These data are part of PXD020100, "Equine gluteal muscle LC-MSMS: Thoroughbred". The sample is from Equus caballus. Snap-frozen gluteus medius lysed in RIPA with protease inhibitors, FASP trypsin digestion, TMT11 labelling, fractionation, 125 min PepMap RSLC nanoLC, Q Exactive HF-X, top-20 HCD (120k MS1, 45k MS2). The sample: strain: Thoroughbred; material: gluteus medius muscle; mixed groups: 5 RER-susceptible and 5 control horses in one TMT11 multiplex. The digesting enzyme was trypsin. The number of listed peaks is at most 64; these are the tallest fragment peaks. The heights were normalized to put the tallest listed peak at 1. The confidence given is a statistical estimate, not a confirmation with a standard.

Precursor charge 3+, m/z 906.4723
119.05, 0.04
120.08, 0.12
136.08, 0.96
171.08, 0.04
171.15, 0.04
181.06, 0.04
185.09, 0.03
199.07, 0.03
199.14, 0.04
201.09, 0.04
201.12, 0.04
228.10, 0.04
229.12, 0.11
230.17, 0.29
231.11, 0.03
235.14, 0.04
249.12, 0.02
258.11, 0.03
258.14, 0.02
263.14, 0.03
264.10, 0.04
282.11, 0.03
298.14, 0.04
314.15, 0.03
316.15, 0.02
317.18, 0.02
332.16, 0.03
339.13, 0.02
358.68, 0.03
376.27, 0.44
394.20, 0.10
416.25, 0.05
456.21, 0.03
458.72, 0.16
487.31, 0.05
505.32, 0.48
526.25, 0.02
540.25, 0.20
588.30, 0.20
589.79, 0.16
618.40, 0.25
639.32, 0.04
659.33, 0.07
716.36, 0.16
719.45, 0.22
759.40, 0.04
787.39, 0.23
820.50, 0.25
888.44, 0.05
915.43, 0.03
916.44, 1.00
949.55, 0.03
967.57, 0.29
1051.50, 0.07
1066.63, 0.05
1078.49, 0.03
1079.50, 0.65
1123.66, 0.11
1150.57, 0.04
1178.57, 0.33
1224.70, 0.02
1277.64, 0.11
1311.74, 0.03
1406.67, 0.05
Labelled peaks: 120.08 is immonium F | 136.08 is immonium Y | 171.15 is VV-CO internal | 199.14 is VV internal | 201.09 is AE internal | 201.12 is VE-CO internal | 229.12 is VE internal | 230.17 is tag ion | 231.11 is FT-H2O internal | 235.14 is YV-CO internal | 249.12 is FT internal | 258.11 is GAE internal | 258.14 is TGV internal | 263.14 is YV internal | 298.14 is VES-H2O internal | 316.15 is VES internal | 376.27 is y1 | 416.25 is b1 | 487.31 is y2-H2O | 505.32 is y2 | 588.30 is b3 | 618.40 is y3 | 659.33 is b4 | 716.36 is b5 | 719.45 is y4 | 759.40 is a6 | 787.39 is b6 | 820.50 is y5 | 888.44 is a7 | 916.44 is b7 | 949.55 is y6-H2O | 967.57 is y6 | 1051.50 is a8 | 1066.63 is y7 | 1079.50 is b8 | 1123.66 is y8 | 1150.57 is a9 | 1178.57 is b9 | 1224.70 is y9 | 1277.64 is b10 | 1311.74 is y10 | 1406.67 is b11
Proposed peptide: (tmt)-WGDAGAEYVVESTGVFTTLEK(tmt) - 99%
Chemical formula: C118[13C]8H191N25[15N]2O39; Calculated mass: 2716.4002 Da; Bond coverage: 19 of 20; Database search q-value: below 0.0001; Order not shown by the fragments: G2-D3